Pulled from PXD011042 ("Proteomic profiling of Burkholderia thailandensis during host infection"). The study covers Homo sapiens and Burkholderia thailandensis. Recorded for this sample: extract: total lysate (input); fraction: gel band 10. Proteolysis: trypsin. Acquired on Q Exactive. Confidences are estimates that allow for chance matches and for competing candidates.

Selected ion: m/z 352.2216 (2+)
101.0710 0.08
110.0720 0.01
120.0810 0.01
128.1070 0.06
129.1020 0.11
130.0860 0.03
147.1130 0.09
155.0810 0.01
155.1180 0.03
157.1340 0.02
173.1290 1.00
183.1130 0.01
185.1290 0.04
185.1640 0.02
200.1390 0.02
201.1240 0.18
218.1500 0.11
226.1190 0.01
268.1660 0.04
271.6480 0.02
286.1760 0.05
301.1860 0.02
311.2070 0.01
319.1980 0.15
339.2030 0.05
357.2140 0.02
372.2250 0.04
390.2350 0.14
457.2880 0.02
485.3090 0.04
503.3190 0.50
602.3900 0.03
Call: TVIATAK (firm, 99%)
Precursor mass error: +1.5 ppm | Protein: TonB-dependent siderophore receptor family protein (C7S16_0599, A0AAW9D3B9) | Species: Burkholderia thailandensis | Measured neutral mass: 702.429 Da | Order taken from the database: none
Peak labels: a2 at 173.1290 | y5 at 503.3190 | b2 at 201.1240 | y3 at 319.1980 | y4 at 390.2350 | y1-H2O at 129.1020 | y2 at 218.1500 | y1 at 147.1130 | int(IAT) at 286.1760 | y5-H2O at 485.3090 | int(IA) at 185.1290 | y4-H2O at 372.2250 | int(IAT-H2O) at 268.1660 | y6 at 602.3900 | y1-NH3 at 130.0860 | y2-H2O at 200.1390 | y3-H2O at 301.1860 | int(IA-CO) at 157.1340 | int(IATA) at 357.2140 | b2-H2O at 183.1130